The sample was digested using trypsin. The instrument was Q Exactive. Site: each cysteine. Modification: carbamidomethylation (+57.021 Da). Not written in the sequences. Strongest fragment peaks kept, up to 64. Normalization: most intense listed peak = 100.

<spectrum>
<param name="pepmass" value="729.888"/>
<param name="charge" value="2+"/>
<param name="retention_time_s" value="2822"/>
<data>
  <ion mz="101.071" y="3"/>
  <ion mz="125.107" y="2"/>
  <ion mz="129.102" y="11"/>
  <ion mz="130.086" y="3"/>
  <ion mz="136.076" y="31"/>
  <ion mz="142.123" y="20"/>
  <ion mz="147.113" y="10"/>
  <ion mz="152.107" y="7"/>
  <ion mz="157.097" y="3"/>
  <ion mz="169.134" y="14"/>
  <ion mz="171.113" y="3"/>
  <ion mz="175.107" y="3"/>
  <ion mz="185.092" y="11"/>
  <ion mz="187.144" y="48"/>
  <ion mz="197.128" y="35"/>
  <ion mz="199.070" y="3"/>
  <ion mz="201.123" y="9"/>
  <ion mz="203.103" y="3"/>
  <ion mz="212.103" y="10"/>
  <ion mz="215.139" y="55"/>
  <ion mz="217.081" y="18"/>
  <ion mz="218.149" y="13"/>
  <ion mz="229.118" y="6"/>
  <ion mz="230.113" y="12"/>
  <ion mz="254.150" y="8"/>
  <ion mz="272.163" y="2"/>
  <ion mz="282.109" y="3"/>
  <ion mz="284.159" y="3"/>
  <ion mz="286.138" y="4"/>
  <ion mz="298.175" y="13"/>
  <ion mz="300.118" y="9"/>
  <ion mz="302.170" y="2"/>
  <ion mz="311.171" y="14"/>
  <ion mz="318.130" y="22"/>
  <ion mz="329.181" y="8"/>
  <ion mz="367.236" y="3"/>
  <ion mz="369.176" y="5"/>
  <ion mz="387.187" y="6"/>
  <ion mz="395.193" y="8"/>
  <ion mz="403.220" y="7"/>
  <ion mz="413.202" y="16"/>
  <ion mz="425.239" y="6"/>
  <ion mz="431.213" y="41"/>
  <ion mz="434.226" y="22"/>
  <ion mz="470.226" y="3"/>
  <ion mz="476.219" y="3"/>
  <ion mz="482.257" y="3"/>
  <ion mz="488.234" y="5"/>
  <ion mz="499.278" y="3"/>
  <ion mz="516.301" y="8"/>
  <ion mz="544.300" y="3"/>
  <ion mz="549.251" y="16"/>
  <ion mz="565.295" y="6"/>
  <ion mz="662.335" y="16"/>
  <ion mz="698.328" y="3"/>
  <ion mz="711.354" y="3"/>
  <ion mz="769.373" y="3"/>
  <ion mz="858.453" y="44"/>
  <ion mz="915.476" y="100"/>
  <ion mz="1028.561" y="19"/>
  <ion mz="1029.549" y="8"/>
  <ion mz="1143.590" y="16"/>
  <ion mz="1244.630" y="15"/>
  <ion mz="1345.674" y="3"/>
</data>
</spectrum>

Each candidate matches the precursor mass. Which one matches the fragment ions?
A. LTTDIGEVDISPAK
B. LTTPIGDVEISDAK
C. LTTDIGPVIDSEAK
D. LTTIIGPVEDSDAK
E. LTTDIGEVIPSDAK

C
Matched b and y ions stand at 11 for A, 7 for B, 14 for C, 6 for D and 11 for E.

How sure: 99%
Interpreted peaks:
y1+ 147.113
y2+ 218.149
y4+ 434.226
y5+ 549.251
y6+ 662.335
y8+ 858.453
y9+ 915.476
y10+ 1028.561
y11+ 1143.590
y12+ 1244.630
y13+ 1345.674
b2+ 215.139
b4+ 431.213
b5+ 544.300
y1-H2O+ 129.102
y1-NH3+ 130.086
y2-NH3+ 201.123
y3-H2O+ 329.181
b2-H2O+ 197.128
b3-H2O+ 298.175
b4-H2O+ 413.202
a2+ 187.144
a4+ 403.220
a5+ 516.301
internal IG 171.113
internal TT-CO 175.107
internal TT-H2O 185.092
internal TD-H2O 199.070
internal TT 203.103
internal TD 217.081
internal DI 229.118
internal GPV 254.150
internal DIG 286.138
internal TTD-H2O 300.118
internal TTD 318.130
internal IGPV 367.236
internal TDIG 387.187
internal PVID 425.239